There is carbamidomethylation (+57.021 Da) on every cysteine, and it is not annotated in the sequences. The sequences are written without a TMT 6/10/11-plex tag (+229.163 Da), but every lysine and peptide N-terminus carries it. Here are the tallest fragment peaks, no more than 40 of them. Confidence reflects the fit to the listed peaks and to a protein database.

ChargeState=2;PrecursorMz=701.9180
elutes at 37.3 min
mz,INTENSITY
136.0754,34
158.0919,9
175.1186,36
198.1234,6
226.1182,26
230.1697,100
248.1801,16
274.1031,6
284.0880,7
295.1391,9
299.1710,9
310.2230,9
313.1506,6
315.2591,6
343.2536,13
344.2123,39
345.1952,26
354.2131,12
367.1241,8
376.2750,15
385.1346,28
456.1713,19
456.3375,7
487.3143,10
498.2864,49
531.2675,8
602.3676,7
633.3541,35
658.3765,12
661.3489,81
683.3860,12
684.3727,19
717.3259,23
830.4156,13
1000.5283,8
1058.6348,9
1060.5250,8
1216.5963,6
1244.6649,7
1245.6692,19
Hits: unidentified

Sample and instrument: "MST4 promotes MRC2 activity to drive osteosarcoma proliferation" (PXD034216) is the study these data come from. Origin (species): Homo sapiens. Experimental condition: strain: SaOS-2; material: osteosarcoma cells; tmt mix: MST4 overexpression and empty vector control, three replicates each. Digestion: trypsin. Setup: Orbitrap Fusion, HCD.